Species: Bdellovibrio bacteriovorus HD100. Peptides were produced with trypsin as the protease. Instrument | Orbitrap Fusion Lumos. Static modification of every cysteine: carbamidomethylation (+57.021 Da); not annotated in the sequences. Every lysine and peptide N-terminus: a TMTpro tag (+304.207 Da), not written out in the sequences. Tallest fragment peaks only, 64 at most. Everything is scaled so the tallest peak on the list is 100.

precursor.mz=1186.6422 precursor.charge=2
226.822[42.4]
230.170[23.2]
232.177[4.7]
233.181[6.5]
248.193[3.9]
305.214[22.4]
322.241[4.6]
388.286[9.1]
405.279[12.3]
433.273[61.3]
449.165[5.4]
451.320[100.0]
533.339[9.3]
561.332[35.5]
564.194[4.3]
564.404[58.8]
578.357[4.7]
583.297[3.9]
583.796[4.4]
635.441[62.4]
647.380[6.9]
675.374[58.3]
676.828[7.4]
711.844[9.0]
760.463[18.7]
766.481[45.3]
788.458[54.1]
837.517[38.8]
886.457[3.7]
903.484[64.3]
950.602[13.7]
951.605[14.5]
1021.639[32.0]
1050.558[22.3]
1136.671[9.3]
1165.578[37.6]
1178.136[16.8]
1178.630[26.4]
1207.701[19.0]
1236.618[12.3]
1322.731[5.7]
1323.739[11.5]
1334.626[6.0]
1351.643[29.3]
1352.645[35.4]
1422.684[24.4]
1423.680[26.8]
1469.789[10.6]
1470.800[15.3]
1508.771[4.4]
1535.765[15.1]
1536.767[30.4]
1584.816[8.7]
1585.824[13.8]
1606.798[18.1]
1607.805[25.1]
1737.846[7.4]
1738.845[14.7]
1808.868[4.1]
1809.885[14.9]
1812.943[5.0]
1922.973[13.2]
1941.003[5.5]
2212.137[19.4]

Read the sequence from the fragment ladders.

Precursor m/z 1186.6422, charge 2+, neutral mass 2371.270 Da.

We read the y series from the C-terminus, starting from water plus a proton (19.018):
y1 451.320: +432.302 = K(+304.21)
y2 564.404: +113.084 = L/I
y3 635.441: +71.037 = A
y4 766.481: +131.040 = M
y5 837.517: +71.036 = A
y6 950.602: +113.085 = L/I
y7 1021.639: +71.037 = A
y8 1136.671: +115.032 = D
y9 1207.701: +71.030 = A
y10 1322.731: +115.030 = D
y11 1469.789: +147.058 = F
y12 1584.816: +115.027 = D
End of the y ladder to MH+: 787.46 = a stretch that the mass alone does not identify

For the b series, read from the N-terminus and start from a proton (1.007):
b1 433.273: +432.266 = Q with the terminal +304.21
b2 561.332: +128.059 = Q
b3 675.374: +114.042 = N
b4 788.458: +113.084 = L/I
b5 903.484: +115.026 = D
b6 1050.558: +147.074 = F
b7 1165.578: +115.020 = D
b8 1236.618: +71.040 = A
b9 1351.643: +115.025 = D
b10 1422.684: +71.041 = A
b11 1535.765: +113.081 = L/I
b12 1606.798: +71.033 = A
b13 1737.846: +131.048 = M
b14 1808.868: +71.022 = A
Whole peptide (MH+, less water) minus the last b ion: 545.40 = tentatively K(+304.21) + L/I, order unknown

The peptide in the match is QQNIDFDADALAMALK, at 2371.270 Da by calculation. The ladders do not distinguish L from I.

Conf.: 0.99
Peak identities: {"y1": 451.320, "y2": 564.404, "y3": 635.441, "y4": 766.481, "y5": 837.517, "y6": 950.602, "y7": 1021.639, "y8": 1136.671, "y9": 1207.701, "y10": 1322.731, "y11": 1469.789, "y12": 1584.816, "b1": 433.273, "b2": 561.332, "b3": 675.374, "b4": 788.458, "b5": 903.484, "b6": 1050.558, "b7": 1165.578, "b8": 1236.618, "b9": 1351.643, "b10": 1422.684, "b11": 1535.765, "b12": 1606.798, "b13": 1737.846, "b14": 1808.868, "y15-NH3": 1922.973, "b5-NH3": 886.457, "b9-NH3": 1334.626, "a1": 405.279, "a2": 533.339, "a3": 647.380, "a4": 760.463, "parent-NH3 2+": 1178.136, "int DFDA": 449.165, "cleaved tag": 305.214, "y6 isotope": 951.605, "parent-NH3 2+ isotope": 1178.630, "b9 isotope": 1352.645, "b10 isotope": 1423.680, "y11 isotope": 1470.800, "y12 isotope": 1585.824, "b12 isotope": 1607.805, "b13 isotope": 1738.845}